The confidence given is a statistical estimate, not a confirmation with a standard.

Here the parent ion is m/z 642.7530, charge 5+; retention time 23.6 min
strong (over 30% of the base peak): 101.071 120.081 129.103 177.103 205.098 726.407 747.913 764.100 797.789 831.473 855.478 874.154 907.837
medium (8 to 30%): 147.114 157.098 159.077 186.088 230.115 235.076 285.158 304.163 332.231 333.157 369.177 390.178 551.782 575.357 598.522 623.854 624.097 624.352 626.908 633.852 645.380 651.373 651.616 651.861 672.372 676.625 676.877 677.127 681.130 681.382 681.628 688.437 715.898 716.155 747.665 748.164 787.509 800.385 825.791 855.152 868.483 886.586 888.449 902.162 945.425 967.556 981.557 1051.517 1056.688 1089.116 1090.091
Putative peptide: GFQGVTGATTINETHDAEKPVGLVVIKDGKK - 0.99
Modified residues: none | Elemental formula: C141H233N39O46 | Precursor mass error: +6.0 ppm | Intensity explained: 61% | Bonds covered: 19 of 30 | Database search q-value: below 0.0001 | Order not fixed by the main ion series: G1-F2, N12-E13, T14-K19, P20-V21, G22-L23, K27-D28, G29-K30
Explained peaks: 147.114: y1+ | 332.231: y3+ | 575.357: y5+ | 688.437: y6+ | 787.509: y7+ | 886.586: y8+ | 1056.688: y10+ | 626.908: y12++ | 967.556: y18++ | 645.380: y18+++ | 1089.116: y20++ | 726.407: y20+++ | 764.100: y21+++ | 797.789: y22+++ | 831.473: y23+++ | 855.152: y24+++ | 874.154: y25+++ | 907.837: y26+++ | 205.098: b2+ | 333.157: b3+ | 390.178: b4+ | 129.103: y1-H2O+ | 177.103: a2+ | 157.098: int. GV | 159.077: int. TG | 186.088: int. QG | 230.115: int. TGA | 285.158: int. QGV | 101.071: imm(Q) | 120.081: imm(F)

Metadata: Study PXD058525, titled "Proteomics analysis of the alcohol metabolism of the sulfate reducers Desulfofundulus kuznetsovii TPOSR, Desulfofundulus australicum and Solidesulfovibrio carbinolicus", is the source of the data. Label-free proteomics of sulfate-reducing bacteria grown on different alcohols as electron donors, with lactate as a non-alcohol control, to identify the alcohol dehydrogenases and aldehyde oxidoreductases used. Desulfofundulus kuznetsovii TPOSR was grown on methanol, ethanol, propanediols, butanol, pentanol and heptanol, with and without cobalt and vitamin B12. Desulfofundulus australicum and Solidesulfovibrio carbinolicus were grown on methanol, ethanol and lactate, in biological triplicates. Recorded for this sample: material: cells; genotype: wild type; treatment: electron donor: methanol; dose: 20 mM; medium: sulfate basal medium with cobalt and vitamin B12; time: mid-exponential phase. Digestion protease: trypsin. MS2 spectra: HCD, acquired on Orbitrap Exploris 480.